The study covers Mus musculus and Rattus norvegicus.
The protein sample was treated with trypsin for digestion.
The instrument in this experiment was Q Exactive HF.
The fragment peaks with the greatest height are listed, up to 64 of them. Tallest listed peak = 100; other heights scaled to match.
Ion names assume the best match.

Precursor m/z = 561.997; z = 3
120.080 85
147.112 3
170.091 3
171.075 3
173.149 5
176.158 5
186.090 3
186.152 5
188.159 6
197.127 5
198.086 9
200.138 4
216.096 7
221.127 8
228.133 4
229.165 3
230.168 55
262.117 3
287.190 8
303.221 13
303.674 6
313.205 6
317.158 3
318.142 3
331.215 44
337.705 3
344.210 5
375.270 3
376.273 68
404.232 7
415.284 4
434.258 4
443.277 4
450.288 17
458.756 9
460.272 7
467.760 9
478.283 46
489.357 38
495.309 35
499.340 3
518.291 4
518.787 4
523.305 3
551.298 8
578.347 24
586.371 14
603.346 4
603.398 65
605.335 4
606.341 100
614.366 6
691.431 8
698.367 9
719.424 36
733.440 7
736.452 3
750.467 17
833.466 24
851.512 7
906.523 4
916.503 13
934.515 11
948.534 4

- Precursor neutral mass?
  The m/z less the proton mass (1.00728), all multiplied by 3, is 1682.969 Da.

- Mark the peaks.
  y1 376.273, y2 489.357, y3 603.398, y4 750.467, y5 851.512, b1 331.215, b2 478.283, b3 606.341, b4 719.424, b5 833.466, b6 934.515, y3-NH3 586.371, y4-NH3 733.440, y6-NH3 948.534, b2-H2O 460.272, b6-H2O 916.503, a1 303.221, a2 450.288, a3 578.347, a4 691.431, a6 906.523, internal-NT-H2O 198.086, internal-IN-CO 200.138, internal-NT 216.096, internal-IN 228.133, internal-FN 262.117, Imm-F 120.080, whole tag 230.168

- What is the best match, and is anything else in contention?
  (+229.16)-TFQINTFNLK(+229.16) (prob. 99%)

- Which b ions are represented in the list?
  b1, b2, b3, b4, b5 and b6.